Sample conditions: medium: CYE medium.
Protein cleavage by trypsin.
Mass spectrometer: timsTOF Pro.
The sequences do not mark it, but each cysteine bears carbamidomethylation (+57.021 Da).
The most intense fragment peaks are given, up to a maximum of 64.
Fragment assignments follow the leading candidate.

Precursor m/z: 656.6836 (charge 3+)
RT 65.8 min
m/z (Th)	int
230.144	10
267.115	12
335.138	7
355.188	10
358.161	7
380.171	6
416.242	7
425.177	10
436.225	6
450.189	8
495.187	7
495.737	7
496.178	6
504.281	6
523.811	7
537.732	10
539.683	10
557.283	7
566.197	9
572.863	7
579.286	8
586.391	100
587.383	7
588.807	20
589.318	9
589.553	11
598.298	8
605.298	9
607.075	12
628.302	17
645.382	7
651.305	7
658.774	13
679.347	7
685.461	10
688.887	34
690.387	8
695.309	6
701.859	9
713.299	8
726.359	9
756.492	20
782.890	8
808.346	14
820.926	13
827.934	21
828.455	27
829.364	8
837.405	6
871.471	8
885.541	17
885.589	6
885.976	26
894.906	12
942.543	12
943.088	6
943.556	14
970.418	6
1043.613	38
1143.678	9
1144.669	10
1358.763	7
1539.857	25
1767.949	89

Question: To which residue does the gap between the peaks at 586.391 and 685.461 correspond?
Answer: Gap: 99.070 | Match: valine (V) | Residue mass: 99.068

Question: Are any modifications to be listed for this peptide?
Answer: Negative.

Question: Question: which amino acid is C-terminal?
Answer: K = lysine.

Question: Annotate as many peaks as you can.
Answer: 586.39 y(5); 685.46 y(6); 756.49 y(7); 885.54 y(8); 942.54 y(9); 1043.61 y(10); 645.38 y(12)++; 688.89 y(13)++; 1539.86 y(14); 827.93 y(15)++; 1767.95 y(16); 1358.76 y(13)-H2O; 808.35 b(7)-H2O; 358.16 int EID

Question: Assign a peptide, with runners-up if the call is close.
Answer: AEIDYSFVTGEAVPITKK - 99%

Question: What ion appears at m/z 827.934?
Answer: The peak at m/z 827.934 is y(15)++: the last 15 residues (DYSFVTGEAVPITKK), charge 2+.